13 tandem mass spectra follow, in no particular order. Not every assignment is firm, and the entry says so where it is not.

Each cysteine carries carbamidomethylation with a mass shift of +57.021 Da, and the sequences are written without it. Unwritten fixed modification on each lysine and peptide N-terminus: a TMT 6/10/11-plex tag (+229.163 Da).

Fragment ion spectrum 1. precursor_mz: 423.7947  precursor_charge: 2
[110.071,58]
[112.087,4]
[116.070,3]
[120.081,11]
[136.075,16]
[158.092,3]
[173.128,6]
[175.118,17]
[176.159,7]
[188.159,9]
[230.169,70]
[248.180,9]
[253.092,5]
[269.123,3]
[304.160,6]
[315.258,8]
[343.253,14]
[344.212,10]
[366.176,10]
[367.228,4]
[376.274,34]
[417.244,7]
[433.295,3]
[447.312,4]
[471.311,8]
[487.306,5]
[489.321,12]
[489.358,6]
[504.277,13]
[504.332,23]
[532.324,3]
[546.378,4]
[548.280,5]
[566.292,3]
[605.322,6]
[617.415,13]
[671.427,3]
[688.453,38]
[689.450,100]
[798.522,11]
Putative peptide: unidentified

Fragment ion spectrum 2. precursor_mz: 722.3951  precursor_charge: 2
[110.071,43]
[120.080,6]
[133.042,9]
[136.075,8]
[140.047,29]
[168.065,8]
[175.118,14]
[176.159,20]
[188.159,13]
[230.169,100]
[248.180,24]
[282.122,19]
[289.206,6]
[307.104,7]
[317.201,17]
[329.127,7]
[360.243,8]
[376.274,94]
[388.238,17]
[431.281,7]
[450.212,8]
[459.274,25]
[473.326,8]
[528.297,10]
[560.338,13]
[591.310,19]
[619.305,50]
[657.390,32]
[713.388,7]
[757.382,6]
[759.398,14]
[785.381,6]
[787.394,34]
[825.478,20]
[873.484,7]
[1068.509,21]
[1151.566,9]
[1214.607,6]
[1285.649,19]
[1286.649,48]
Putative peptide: no peptide assigned

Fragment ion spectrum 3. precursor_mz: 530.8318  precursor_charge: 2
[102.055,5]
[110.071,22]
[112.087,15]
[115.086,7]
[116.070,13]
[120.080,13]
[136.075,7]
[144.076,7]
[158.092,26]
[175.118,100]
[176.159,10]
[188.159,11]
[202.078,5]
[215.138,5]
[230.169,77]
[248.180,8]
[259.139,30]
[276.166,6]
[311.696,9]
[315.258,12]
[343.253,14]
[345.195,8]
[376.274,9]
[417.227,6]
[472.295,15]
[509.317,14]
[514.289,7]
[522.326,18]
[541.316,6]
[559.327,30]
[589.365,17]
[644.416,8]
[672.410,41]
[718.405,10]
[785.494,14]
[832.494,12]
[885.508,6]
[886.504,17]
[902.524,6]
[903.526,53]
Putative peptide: LESLITR
Match probability: 85%
PTMs: only the fixed ones
Calculated mass: 1059.6491 Da
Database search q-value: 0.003
Taxon: Nematostella vectensis
Ion assignments: 102.055 = E immonium, 112.087 = R-NH3 immonium, 158.092 = y1-NH3, 175.118 = y1, 215.138 = IT internal, 230.169 = whole tag, 259.139 = y2-NH3, 276.166 = y2, 315.258 = a1, 343.253 = b1, 472.295 = b2, 541.316 = b3-H2O, 559.327 = b3, 589.365 = y5, 644.416 = a4, 672.410 = b4, 718.405 = y6, 785.494 = b5

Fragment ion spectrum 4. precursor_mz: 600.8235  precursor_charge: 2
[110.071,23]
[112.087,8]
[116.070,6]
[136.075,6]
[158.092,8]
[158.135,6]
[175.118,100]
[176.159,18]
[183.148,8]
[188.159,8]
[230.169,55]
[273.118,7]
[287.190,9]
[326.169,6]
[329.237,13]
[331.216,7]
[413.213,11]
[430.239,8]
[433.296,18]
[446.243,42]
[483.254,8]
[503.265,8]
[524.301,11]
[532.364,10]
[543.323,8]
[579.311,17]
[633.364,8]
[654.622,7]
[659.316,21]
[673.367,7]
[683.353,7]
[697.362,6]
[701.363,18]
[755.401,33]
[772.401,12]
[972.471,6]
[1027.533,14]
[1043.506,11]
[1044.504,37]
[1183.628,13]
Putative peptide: TDGPTPIDR
Match probability: 80%
Ion assignments: 112.087 = R-NH3 immonium, 158.092 = y1-NH3, 175.118 = y1, 230.169 = whole tag, 273.118 = y2-NH3, 326.169 = PID internal, 331.216 = b1, 446.243 = b2, 483.254 = y4-NH3, 503.265 = b3, 673.367 = a5, 683.353 = b5-H2O, 701.363 = b5, 755.401 = y7

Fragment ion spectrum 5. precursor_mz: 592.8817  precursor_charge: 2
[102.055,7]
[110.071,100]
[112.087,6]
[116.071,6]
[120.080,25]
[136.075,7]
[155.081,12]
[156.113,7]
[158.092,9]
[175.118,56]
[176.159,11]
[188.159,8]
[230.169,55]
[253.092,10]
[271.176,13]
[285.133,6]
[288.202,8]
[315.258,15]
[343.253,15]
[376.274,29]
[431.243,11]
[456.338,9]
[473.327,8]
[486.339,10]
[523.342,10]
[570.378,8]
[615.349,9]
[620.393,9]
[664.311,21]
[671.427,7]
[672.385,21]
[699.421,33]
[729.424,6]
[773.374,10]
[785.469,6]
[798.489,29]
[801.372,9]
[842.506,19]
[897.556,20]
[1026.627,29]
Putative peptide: LLNEVVLR
Match probability: 95%
PTMs: only the fixed ones
Calculated mass: 1183.7491 Da
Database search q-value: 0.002
Taxon: Nematostella vectensis
Ion assignments: 102.055 = E immonium, 112.087 = R-NH3 immonium, 158.092 = y1-NH3, 175.118 = y1, 230.169 = whole tag, 271.176 = y2-NH3, 288.202 = y2, 315.258 = a1, 343.253 = b1, 456.338 = b2, 486.339 = y4, 570.378 = b3, 671.427 = a4, 699.421 = b4, 729.424 = y6, 798.489 = b5, 842.506 = y7, 897.556 = b6

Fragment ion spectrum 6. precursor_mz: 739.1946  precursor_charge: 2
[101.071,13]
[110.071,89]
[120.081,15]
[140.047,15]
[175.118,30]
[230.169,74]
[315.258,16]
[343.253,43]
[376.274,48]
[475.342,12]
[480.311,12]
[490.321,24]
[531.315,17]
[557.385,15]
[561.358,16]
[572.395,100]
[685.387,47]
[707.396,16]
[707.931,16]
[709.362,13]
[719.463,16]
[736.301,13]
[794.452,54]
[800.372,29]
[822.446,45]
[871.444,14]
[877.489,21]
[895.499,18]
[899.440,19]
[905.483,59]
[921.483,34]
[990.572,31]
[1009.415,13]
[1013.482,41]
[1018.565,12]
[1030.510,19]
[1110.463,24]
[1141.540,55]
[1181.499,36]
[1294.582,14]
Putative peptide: none found

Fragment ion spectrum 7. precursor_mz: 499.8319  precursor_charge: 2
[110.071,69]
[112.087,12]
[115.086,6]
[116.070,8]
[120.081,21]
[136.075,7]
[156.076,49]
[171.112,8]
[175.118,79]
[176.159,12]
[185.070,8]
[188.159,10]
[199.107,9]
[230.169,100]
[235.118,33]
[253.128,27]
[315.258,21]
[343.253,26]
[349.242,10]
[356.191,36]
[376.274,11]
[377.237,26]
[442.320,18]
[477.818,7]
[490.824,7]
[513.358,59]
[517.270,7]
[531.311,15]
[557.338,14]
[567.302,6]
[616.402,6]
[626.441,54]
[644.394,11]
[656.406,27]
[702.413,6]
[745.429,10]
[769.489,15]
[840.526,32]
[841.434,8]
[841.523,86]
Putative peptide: IVALPTR
Match probability: 70%
Ion assignments: 112.087 = R-NH3 immonium, 175.118 = y1, 230.169 = whole tag, 315.258 = a1, 343.253 = b1, 356.191 = y3-NH3, 442.320 = b2, 490.824 = prec-H2O(2+), 513.358 = b3, 557.338 = y5, 626.441 = b4, 656.406 = y6

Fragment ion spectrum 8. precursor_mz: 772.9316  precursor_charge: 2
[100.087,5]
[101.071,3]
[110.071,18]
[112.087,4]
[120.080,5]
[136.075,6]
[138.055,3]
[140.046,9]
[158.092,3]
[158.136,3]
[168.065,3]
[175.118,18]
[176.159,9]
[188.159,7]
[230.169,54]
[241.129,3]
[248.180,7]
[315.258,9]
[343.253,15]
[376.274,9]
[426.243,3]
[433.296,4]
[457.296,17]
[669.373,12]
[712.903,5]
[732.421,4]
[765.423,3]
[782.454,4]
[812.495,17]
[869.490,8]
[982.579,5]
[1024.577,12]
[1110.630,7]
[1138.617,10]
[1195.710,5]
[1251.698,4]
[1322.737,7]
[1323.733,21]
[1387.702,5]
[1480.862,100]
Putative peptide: LNPDLSIQIM(ox)R
Match probability: 95%
PTMs: oxidation on M10
Calculated mass: 1543.8595 Da
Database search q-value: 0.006
Taxon: Nematostella vectensis
Ion assignments: 101.071 = Q immonium, 112.087 = R-NH3 immonium, 158.092 = y1-NH3, 175.118 = y1, 230.169 = whole tag, 315.258 = a1, 343.253 = b1, 457.296 = b2, 669.373 = b4, 782.454 = b5, 812.495 = y7-CH4SO, 869.490 = b6, 982.579 = b7, 1024.577 = y9-CH4SO, 1110.630 = b8, 1138.617 = y10-CH4SO

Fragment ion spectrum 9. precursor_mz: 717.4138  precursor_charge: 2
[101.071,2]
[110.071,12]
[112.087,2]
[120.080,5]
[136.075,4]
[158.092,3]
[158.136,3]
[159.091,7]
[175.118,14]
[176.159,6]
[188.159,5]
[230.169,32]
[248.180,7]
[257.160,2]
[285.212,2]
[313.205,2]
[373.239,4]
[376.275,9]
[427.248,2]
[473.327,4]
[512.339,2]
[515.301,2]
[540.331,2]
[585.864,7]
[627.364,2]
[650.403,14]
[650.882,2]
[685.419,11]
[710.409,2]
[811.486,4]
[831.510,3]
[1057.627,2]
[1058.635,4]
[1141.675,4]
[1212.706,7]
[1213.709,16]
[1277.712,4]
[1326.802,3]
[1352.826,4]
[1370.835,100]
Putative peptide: M(ox)NLSIALTAVR
Match probability: 55%
Runners-up: GCRRAMPK (prob. 20%)
More than one sequence is compatible with the scan.
Ion assignments (best match): 112.087 = R-NH3 immonium, 158.092 = y1-NH3, 175.118 = y1, 230.169 = whole tag, 257.160 = y2-NH3, 427.248 = b2-CH4SO, 540.331 = b3-CH4SO, 627.364 = b4-CH4SO, 685.419 = prec-CH4SO(2+), 811.486 = b6-CH4SO, 1057.627 = y10

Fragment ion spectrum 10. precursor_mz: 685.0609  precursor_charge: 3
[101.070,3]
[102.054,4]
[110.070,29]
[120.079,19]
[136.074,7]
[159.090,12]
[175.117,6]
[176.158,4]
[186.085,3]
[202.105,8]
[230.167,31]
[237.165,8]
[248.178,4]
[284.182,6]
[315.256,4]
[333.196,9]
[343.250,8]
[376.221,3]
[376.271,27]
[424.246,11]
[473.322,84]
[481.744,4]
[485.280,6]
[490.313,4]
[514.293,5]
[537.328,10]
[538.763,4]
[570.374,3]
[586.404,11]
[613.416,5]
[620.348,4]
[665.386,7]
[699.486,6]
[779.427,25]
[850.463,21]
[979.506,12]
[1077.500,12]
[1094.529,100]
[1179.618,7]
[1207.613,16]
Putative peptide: GHLQNAEDLFLLPK
Match probability: 99%
PTMs: only the fixed ones
Calculated mass: 2052.1774 Da
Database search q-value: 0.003
Taxon: Nematostella vectensis
Ion assignments: 101.070 = Q immonium, 102.054 = E immonium, 110.070 = H immonium, 120.079 = F immonium, 186.085 = NA internal, 230.167 = whole tag, 237.165 = y2(2+), 333.196 = b4(2+), 376.271 = y1, 424.246 = b2, 473.322 = y2, 481.744 = b7-NH3(2+), 537.328 = b3, 538.763 = b8-H2O(2+), 586.404 = y3, 665.386 = b4, 699.486 = y4, 779.427 = b5, 850.463 = b6, 979.506 = b7, 1077.500 = b8-NH3, 1094.529 = b8, 1179.618 = a9, 1207.613 = b9

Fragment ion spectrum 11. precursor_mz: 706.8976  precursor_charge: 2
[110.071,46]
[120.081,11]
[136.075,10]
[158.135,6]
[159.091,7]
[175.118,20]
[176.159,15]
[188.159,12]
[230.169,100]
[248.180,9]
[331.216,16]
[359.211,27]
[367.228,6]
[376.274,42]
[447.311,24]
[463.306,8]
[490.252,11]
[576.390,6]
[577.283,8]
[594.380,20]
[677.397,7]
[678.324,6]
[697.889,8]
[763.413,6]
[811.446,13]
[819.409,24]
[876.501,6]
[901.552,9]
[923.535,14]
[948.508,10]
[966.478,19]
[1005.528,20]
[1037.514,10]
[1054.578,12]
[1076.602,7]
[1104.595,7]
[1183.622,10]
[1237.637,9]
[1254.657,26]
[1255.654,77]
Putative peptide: EMSELFAK
Match probability: 90%
PTMs: only the fixed ones
Calculated mass: 1411.7787 Da
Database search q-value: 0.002
Taxon: Nematostella vectensis
Ion assignments: 120.081 = F immonium, 230.169 = whole tag, 331.216 = a1, 359.211 = b1, 376.274 = y1, 447.311 = y2, 490.252 = b2, 577.283 = b3, 594.380 = y3, 697.889 = prec-H2O(2+), 819.409 = b5, 923.535 = y6, 966.478 = b6, 1037.514 = b7, 1054.578 = y7

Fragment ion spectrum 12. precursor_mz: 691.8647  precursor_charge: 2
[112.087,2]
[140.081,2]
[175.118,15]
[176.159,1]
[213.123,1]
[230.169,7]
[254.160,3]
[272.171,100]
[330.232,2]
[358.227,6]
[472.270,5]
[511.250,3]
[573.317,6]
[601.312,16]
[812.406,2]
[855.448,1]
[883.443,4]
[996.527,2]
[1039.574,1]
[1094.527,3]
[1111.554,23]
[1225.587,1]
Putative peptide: QNEPGGAIDPR
Match probability: 99%
PTMs: only the fixed ones
Calculated mass: 1381.7153 Da
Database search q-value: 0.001
Taxon: Nematostella vectensis
Ion assignments: 112.087 = R-NH3 immonium, 175.118 = y1, 230.169 = whole tag, 254.160 = y2-H2O, 272.171 = y2, 330.232 = a1, 358.227 = b1, 472.270 = b2, 511.250 = PGGAID internal, 573.317 = a3, 601.312 = b3, 812.406 = b6, 855.448 = a7, 883.443 = b7, 996.527 = b8, 1094.527 = b9-NH3, 1111.554 = b9

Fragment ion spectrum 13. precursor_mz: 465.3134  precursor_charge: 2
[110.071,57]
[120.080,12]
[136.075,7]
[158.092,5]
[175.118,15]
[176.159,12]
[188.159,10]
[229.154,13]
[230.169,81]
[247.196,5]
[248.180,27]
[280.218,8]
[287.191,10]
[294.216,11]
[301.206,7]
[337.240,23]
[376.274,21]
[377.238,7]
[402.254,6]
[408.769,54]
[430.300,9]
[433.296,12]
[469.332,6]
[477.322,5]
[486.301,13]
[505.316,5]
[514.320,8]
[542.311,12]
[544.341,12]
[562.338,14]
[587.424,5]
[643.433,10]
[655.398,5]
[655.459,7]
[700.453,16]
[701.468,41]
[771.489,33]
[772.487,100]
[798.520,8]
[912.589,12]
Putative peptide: unassigned

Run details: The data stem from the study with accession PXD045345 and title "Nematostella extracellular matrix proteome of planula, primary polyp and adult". The sample material stems from Nematostella vectensis. The peptides result from digestion with trypsin. Run on Q Exactive.